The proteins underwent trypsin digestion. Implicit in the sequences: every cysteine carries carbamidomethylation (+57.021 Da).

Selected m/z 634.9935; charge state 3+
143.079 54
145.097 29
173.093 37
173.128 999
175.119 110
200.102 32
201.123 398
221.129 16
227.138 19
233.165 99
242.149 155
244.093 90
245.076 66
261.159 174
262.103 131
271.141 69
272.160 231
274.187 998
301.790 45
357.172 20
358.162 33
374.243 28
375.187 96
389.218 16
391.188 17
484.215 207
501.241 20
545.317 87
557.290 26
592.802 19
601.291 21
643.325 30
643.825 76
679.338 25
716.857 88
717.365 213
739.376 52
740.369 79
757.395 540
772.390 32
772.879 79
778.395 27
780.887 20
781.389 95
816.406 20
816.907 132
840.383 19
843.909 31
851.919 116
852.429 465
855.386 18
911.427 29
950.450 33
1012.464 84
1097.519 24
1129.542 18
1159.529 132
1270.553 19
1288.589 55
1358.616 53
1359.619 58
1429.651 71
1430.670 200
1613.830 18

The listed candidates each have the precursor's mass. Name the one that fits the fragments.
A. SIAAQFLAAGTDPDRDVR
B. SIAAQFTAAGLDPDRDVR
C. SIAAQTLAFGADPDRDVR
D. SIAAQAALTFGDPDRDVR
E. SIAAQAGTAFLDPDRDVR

Answer: B (SIAAQFTAAGLDPDRDVR).

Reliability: 99%
Fragment assignments: 145.10: int. TA-CO; 173.09: int. TA; 173.13: a2; 175.12: y1; 200.10: int. AQ; 201.12: b2; 242.15: int. AGL; 271.14: int. AAQ; 272.16: b3; 274.19: y2; 389.22: y3; 484.22: int. DPDR; 545.32: y4; 557.29: y10^2; 592.80: y11^2; 601.29: b6-NH3; 643.33: y12^2; 716.86: y13^2; 739.38: y6-H2O; 740.37: y6-NH3; 757.40: y6; 772.39: b8-H2O; 780.89: y14^2; 816.41: y15^2; 851.92: y16^2; 855.39: y7-NH3; 1129.54: b12-NH3; 1613.83: y15-H2O